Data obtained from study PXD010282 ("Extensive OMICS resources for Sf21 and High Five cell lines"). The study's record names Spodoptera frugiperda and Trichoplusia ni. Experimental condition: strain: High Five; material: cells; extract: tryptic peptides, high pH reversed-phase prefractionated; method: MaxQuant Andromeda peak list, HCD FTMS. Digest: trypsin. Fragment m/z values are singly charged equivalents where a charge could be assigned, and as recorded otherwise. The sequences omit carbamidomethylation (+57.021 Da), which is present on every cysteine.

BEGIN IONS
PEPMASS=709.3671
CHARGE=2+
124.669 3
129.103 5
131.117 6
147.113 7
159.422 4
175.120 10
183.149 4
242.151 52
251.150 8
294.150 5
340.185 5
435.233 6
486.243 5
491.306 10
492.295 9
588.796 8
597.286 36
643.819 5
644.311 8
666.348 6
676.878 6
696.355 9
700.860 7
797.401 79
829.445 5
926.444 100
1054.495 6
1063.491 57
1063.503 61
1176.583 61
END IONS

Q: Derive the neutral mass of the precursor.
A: 1416.720 Da, found by subtracting 1.00728 from the m/z and multiplying the difference by 2.

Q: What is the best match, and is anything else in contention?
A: LQLHETVGYMAR - 99%

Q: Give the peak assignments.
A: y1 = 175.12, b2 = 242.15, internal-LH = 251.15, b4 = 492.30, y10++ = 588.80, y5 = 597.29, y11-H2O++ = 643.82, y11-NH3++ = 644.31, y6 = 696.36, p-NH3++ = 700.86, y7 = 797.40, y8 = 926.44, y9 = 1063.50, y10 = 1176.58

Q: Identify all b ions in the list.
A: b2 and b4.

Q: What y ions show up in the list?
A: y1, y5, y6, y7, y8, y9 and y10.